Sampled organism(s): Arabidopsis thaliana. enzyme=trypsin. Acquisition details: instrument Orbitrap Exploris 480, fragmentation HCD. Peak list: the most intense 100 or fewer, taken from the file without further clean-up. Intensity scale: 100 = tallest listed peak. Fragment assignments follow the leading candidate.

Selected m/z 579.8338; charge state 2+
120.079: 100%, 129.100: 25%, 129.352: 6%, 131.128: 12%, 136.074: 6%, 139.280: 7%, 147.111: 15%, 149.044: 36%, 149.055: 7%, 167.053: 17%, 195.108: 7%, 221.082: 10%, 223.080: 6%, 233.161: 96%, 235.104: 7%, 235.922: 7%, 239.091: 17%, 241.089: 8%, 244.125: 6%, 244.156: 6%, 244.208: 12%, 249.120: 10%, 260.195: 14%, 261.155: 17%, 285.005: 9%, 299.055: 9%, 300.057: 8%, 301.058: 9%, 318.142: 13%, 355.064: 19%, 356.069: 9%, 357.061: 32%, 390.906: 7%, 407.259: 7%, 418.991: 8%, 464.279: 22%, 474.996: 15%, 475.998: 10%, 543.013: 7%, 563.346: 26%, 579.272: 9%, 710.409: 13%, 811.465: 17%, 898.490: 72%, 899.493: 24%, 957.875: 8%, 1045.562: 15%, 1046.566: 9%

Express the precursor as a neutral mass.
The value is 1157.653 Da, the product of (m/z − 1.00728) and 2.

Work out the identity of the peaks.
m/z 120.08: Imm-F
m/z 233.16: a2
m/z 898.49: y8
m/z 563.35: y5
m/z 129.10: y1-18
m/z 899.49: y8 isotope
m/z 464.28: y4
m/z 261.16: b2
m/z 811.47: y7
m/z 1045.56: y9
m/z 147.11: y1
m/z 260.20: y2
m/z 710.41: y6
m/z 249.12: internal TF
m/z 1046.57: y9 isotope
m/z 407.26: y3
m/z 235.10: internal FS

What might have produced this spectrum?
IFSTFVGFLK
ID confidence: 99%
Not ruled out: none close

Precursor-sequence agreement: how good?
With a calculated m/z of 579.8315, the error comes to +3.9 ppm.

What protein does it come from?
Glutathione S-transferase DHAR3, chloroplastic (DHAR3, Q8LE52), residues 148 to 157; it is shared, with other genes numbering 1.

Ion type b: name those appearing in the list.
b2.